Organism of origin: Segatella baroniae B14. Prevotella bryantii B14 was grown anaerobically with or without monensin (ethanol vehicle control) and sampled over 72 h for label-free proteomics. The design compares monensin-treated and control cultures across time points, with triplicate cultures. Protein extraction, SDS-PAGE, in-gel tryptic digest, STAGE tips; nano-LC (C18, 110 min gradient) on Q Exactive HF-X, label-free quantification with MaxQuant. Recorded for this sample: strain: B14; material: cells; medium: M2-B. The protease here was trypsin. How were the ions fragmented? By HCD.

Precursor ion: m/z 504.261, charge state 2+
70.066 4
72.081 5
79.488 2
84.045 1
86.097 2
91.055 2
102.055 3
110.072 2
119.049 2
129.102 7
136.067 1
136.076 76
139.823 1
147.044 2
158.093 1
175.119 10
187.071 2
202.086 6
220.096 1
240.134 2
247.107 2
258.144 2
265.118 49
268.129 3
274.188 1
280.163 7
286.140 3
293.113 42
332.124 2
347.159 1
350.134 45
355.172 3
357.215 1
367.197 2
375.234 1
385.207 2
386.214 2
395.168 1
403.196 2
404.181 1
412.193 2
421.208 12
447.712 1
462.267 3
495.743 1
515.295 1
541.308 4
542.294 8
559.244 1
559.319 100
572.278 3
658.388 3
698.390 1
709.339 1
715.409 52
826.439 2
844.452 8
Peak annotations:
175.119 y1 +R
274.188 y2 +V
375.234 y3 +T
462.267 y4 +S
559.319 y5 +P
280.163 y5^2+
658.388 y6 +V
715.409 y7 +G
844.452 y8 +E
293.113 b2 +YE
350.134 b3 +G
158.093 y1-17
541.308 y5-18
542.294 y5-17
826.439 y8-18
332.124 b3-18
265.118 a2
495.743 precursor-17^2+
187.071 int(EG)
268.129 int(EGV-18)
286.140 int(EGV)
385.207 int(VPST)
70.066 Imm-P
72.081 Imm-V
84.045 Imm-E-18
102.055 Imm-E
136.076 Imm-Y
Shortlist:
#1 YEGVPSTVR, probability 0.99
Elemental formula: C44H70N12O15
Share of listed intensity explained: 86%
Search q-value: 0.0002
Taxon: Segatella baroniae
Observed mass: 1006.507 Da
Order not shown by the fragments: none